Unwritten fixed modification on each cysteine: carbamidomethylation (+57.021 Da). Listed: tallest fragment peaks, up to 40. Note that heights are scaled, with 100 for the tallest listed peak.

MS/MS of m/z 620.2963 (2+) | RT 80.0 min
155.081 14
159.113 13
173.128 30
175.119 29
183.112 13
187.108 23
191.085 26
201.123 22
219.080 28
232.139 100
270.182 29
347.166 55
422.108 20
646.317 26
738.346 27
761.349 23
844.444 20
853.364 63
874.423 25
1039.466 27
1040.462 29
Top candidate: VTSVDLYDN[+0.9840]GR
Estimated confidence: 99%
Precursor error: +0.1 ppm; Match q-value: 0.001; Observed mass: 1238.578 Da; Order not fixed by the main ion series: V1-T2, S3-V4, L6-D8
Labelled peaks:
175.119: y1 +R
232.139: y2 +G
347.166: y3 +N[+0.9840]
738.346: y6 +LYD
853.364: y7 +D
1039.466: y9 +SV
201.123: b2 +VT
183.112: b2-H2O
173.128: a2
159.113: internal SV-CO
187.108: internal SV
1040.462: y9 isotope

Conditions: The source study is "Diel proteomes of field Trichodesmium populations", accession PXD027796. Proteins were subjected to digestion with trypsin. Source instrument: Q Exactive HF.